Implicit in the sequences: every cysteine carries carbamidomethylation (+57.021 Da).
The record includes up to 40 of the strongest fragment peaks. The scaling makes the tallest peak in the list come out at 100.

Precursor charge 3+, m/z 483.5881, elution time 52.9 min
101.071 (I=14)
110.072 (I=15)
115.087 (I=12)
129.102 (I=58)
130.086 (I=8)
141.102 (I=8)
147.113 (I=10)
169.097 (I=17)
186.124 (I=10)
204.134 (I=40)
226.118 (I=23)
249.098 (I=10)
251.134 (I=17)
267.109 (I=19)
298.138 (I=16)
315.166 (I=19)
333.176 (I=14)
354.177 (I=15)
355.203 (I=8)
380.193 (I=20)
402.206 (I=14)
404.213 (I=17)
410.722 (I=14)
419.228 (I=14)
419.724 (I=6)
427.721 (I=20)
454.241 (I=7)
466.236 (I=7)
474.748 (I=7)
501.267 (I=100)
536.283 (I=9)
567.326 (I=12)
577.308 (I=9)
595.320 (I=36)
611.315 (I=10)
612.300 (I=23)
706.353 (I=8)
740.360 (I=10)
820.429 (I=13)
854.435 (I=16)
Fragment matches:
101.071 imm(Q)
110.072 imm(H)
129.102 y1-H2O
130.086 y1-NH3
141.102 internal PA-CO
147.113 y1
169.097 internal PA
186.124 y2-H2O
204.134 y2
226.118 internal PQ
249.098 internal EH-H2O
251.134 y5++
267.109 internal EH
298.138 internal PAE
315.166 y6++
333.176 y3
354.177 internal PQQ
380.193 internal EHL
402.206 b7-NH3++
404.213 y4
410.722 b7++
427.721 y8++
466.236 b8-NH3++
474.748 b8++
501.267 y5
567.326 a5
577.308 b5-H2O
595.320 b5
611.315 y6-H2O
612.300 y6-NH3
740.360 y7-NH3
820.429 b7
854.435 y8
Proposed peptides:
- SKEHLPQQPAEGK [99%]
Modified residues: none | Molecular formula: C62H101N19O21 | Calculated monoisotopic mass: 1447.7419 Da | Precursor error: +0.4 ppm | Protein: IQ domain-containing protein N (IQCN, Q9H0B3)

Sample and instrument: The analysed material came from Homo sapiens. Recorded for this sample: material: ejaculated spermatozoa. Proteins were cut into peptides with trypsin. Fragmented by HCD.